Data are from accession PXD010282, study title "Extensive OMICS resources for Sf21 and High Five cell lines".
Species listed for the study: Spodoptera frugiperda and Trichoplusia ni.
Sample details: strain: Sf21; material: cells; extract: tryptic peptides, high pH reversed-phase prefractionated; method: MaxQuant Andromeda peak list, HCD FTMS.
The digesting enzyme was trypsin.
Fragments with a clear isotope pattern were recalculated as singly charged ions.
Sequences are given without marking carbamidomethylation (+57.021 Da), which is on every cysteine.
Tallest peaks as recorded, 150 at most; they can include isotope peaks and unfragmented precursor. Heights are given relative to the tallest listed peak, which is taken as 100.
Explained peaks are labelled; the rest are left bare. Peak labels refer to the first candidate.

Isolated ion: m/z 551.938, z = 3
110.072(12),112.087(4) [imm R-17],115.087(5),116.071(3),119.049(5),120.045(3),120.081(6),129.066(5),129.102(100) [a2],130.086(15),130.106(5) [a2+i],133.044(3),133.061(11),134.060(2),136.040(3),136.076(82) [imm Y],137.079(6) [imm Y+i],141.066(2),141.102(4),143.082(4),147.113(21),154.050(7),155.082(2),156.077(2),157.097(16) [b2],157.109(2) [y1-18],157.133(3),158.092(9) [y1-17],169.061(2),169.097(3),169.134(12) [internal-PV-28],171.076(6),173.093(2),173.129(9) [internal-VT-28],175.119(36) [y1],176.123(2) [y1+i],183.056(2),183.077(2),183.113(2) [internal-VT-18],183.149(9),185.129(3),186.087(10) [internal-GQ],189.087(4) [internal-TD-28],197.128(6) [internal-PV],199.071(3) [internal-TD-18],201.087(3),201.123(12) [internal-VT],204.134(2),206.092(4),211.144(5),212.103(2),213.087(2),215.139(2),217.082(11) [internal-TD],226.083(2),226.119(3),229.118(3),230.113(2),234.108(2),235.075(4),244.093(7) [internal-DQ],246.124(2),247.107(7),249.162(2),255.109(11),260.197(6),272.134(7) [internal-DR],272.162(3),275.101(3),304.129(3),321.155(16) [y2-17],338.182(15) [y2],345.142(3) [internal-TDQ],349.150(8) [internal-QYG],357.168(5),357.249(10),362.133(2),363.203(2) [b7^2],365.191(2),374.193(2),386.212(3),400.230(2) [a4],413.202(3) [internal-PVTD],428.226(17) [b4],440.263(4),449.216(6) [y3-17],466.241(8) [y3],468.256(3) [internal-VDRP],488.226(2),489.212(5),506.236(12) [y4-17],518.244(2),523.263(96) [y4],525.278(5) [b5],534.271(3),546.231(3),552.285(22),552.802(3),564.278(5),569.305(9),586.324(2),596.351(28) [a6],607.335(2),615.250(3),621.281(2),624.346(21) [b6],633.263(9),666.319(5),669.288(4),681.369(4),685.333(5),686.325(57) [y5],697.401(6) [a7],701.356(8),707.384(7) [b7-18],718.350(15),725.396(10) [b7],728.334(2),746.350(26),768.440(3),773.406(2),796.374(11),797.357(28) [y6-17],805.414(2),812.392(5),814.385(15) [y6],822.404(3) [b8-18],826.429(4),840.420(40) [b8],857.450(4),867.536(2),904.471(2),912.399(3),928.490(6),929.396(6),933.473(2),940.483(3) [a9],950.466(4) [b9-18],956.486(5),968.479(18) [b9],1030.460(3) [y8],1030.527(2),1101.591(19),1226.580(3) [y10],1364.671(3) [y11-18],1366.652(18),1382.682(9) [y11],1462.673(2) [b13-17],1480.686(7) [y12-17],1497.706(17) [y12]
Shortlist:
1. GVDRPVTDQYGQYR - 0.99
PTMs: none
Theoretical neutral mass: 1652.7907 Da
Matched intensity: 63%
Cleavages seen: 12 of 13
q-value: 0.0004